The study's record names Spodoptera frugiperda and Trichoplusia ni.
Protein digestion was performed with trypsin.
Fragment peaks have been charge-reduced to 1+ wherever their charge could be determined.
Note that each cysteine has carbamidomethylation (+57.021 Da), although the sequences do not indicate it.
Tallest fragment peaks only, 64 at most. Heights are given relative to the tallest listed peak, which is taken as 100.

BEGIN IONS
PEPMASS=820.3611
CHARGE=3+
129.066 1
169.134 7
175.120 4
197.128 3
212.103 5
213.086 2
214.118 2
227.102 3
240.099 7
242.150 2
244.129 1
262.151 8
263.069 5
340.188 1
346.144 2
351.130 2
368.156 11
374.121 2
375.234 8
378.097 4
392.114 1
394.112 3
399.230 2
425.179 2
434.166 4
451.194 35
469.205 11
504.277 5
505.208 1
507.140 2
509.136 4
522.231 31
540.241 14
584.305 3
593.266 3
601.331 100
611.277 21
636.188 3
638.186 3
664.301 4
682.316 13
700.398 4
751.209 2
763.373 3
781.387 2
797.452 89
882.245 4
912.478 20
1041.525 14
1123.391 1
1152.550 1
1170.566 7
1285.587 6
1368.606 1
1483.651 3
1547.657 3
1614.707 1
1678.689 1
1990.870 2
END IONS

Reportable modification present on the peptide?
Yep: cyclisation to pyroglutamate on the N-terminus and oxidation on M11.

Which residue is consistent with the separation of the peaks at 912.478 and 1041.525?
Between the peaks lies a gap of 129.047, matching glutamate (E), for which the residue mass is 129.043.

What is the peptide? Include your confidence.
[-17.0265]-QQQTAAAVMDM[+15.9949]DEEDPVPEISR
Certainty: confident, 98%
Other possibilities: none found

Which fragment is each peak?
internal PV-CO (169.134), y1+ (175.120), internal PV (197.128), a2+ (212.103), internal DP (213.086), internal AAA (214.118), internal PE (227.102), b2+ (240.099), internal AAV (242.150), y4-NH3++ (244.129), y2+ (262.151), internal DM[+15.9949] (263.069), internal PEI (340.188), internal VMD (346.144), b3-NH3+ (351.130), b3+ (368.156), internal DEE (374.121), y3+ (375.234), internal DM[+15.9949]D (378.097), internal M[+15.9949]DE (392.114), internal MDM[+15.9949] (394.112), y7++ (399.230), b4-H2O+ (451.194), b4+ (469.205), y4+ (504.277), internal DM[+15.9949]DE (507.140), internal MDM[+15.9949]D (509.136), b5-H2O+ (522.231), b5+ (540.241), y5-NH3+ (584.305), b6-H2O+ (593.266), y5+ (601.331), b6+ (611.277), b7-H2O+ (664.301), b7+ (682.316), y6+ (700.398), b8-H2O+ (763.373), b8+ (781.387), y7+ (797.452), y8+ (912.478), y9+ (1041.525), y10-H2O+ (1152.550), y10+ (1170.566), y11+ (1285.587), y13-CH4SO+ (1483.651), y13+ (1547.657), y14-CH4SO+ (1614.707), y14+ (1678.689), y18+ (1990.870)

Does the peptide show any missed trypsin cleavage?
None.

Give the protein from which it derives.
vesicle-fusing ATPase (LOC118265900, A0A2H1V392, Spodoptera frugiperda), residues 713 to 734 (not unique: other genes encoding it, 1).